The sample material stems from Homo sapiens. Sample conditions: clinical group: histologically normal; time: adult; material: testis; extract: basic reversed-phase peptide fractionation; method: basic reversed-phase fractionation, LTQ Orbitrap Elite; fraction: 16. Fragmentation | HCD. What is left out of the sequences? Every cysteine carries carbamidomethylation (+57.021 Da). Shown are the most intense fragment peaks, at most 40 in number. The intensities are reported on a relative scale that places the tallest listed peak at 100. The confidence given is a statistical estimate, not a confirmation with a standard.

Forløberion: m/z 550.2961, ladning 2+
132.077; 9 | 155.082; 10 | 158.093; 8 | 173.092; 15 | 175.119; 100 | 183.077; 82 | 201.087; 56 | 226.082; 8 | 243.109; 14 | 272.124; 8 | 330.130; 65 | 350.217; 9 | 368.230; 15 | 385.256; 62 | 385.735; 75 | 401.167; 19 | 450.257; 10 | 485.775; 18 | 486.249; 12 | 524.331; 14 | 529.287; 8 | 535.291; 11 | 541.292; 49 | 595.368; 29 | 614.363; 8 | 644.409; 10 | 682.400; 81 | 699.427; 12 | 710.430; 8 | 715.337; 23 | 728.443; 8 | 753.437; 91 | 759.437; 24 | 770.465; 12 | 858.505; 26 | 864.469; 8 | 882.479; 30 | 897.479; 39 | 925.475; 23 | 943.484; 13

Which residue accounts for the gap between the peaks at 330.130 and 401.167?
The distance between the peaks is 71.037, which fits the residue mass of alanine (A), 71.037.

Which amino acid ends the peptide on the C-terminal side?
R = arginine.

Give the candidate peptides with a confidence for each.
[+42.0106]-SAEASARPLR
Confidence: very high

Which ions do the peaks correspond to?
y1-NH3 (158.093), a2 (173.092), y1 (175.119), b2-H2O (183.077), b2 (201.087), int AEA (272.124), b3 (330.130), y6 2+ (350.217), y3-NH3 (368.230), y3 (385.256), y7 2+ (385.735), b4 (401.167), y8 2+ (450.257), y9 2+ (485.775), y4-NH3 (524.331), precursor-H2O 2+ (541.292), y5-NH3 (595.368), y6-NH3 (682.400), y6 (699.427), b7 (715.337), y7-NH3 (753.437), y7 (770.465), y8-NH3 (882.479), a9 (897.479), b9 (925.475)

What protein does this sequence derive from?
Dynactin subunit 1 (DCTN1, Q14203), residues 19 to 28.

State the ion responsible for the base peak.
mz=175.119; ion=y1; description=the last residue (R), charge 1+

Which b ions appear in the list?
b2, b3, b4, b7 and b9.